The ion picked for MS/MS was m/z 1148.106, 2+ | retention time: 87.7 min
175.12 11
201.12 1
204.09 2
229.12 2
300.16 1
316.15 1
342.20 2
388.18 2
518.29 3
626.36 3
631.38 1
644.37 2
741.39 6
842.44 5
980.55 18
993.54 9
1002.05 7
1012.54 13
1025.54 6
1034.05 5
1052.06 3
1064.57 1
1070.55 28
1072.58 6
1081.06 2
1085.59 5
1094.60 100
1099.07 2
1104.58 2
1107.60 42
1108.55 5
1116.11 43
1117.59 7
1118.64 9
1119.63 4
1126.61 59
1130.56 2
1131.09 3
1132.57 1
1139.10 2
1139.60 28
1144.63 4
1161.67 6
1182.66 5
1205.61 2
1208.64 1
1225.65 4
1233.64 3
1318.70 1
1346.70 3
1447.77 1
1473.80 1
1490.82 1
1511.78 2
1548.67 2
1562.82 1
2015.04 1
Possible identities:
#1 LDLAGRDLTDYLM[+15.9949]K[+43.0058]ILTER, high, 90%
Modifications: oxidation on M13 and carbamylation on K14; Bonds covered: 9 of 18
Ions assigned: 175.12 y1+; 201.12 a2+; 229.12 b2+; 300.16 int DLA; 342.20 b3+; 388.18 y3-NH3+; 518.29 y4+; 626.36 b6+; 631.38 y5+; 741.39 b7+; 1002.05 y17-CH4SO++; 1025.54 y17-NH3++; 1034.05 y17++; 1052.06 b18-H2O++; 1070.55 b10+; 1116.11 precursor-CH4SO++; 1139.10 precursor-H2O++; 1139.60 precursor-NH3++; 1161.67 y9-CH4SO+; 1208.64 y9-NH3+; 1225.65 y9+; 1318.70 a12+; 1346.70 b12+; 1490.82 y12-CH4SO+

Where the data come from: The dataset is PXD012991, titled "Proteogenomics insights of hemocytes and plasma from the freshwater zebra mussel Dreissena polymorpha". The sample is from Dreissena polymorpha. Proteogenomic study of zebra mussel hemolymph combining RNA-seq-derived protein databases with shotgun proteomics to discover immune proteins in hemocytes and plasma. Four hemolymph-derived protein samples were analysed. The peptides come from proteins digested with trypsin. The peptides were measured on Q Exactive.